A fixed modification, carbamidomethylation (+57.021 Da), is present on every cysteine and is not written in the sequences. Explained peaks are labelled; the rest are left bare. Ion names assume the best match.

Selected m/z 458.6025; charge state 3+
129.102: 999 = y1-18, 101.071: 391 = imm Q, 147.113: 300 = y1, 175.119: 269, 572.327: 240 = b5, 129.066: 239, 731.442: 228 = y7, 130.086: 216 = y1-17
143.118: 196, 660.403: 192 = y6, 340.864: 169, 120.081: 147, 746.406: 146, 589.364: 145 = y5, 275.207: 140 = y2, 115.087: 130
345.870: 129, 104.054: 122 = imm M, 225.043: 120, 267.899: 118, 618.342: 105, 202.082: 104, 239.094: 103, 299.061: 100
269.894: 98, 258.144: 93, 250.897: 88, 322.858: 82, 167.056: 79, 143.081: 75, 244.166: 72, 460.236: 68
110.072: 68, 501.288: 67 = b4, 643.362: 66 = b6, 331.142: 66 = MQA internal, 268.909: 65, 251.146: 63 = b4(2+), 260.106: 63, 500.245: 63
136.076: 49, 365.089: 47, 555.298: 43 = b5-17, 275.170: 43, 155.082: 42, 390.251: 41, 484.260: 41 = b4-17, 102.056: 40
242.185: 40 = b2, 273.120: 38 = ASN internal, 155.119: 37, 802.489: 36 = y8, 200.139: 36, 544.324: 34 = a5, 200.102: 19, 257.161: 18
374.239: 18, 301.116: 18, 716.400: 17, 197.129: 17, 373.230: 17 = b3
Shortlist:
1. KIMQAAAASNLKK (confidence 99%)
PTMs: none
Calculated mass: 1372.7861 Da
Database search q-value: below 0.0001
Neutral mass: 1372.786 Da
Order not fixed by the main ion series: K1-I2, S9-L11

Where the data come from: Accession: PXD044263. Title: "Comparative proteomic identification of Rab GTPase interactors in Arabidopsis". The sample originates from Arabidopsis thaliana. Recorded for this sample: strain: Col-0; material: roots; treatment: naphthyl acetic acid; dose: 5 µM; time: 3 days after treatment (17 days growth); medium: 0.3x Murashige and Skoog, 1% sucrose, liquid; extract: anti-GFP co-immunoprecipitation of crosslinked microsomes. The digestion used trypsin. The measurements were made on Q Exactive.